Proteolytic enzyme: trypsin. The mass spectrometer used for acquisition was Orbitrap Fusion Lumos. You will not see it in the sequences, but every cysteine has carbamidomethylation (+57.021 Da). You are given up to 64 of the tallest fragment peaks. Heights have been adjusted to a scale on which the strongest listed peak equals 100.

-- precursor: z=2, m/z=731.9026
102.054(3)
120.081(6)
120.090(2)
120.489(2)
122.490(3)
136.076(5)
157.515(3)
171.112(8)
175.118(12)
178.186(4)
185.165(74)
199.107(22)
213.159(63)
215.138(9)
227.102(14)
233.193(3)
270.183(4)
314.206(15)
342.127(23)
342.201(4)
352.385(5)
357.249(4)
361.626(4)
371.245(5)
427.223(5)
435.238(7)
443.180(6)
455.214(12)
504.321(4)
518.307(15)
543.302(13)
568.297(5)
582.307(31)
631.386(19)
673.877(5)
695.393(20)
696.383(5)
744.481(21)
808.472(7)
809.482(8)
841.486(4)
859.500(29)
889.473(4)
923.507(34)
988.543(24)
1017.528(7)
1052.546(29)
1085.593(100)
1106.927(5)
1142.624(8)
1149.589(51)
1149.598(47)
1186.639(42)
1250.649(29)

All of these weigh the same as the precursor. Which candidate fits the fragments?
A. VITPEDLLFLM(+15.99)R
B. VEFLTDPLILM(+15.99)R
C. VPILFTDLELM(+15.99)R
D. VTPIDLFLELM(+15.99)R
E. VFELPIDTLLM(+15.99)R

A (VITPEDLLFLM(+15.99)R).

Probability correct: 0.99
Peaks accounted for: E immonium at 102.054, F immonium at 120.081, internal TP-CO at 171.112, y1 at 175.118, a2 at 185.165, internal TP at 199.107, b2 at 213.159, internal IT at 215.138, internal PE at 227.102, b3 at 314.206, internal PED at 342.127, internal DLL at 342.201, y3 at 435.238, internal TPED at 443.180, internal PEDL at 455.214, y4-CH4SO at 518.307, internal PEDLL at 568.297, y4 at 582.307, y5 at 695.393, y6-CH4SO at 744.481, y6 at 808.472, y6 isotope at 809.482, y7-CH4SO at 859.500, y7 at 923.507, y8-CH4SO at 988.543, y8 at 1052.546, y9-CH4SO at 1085.593, y9 at 1149.598, y10 at 1250.649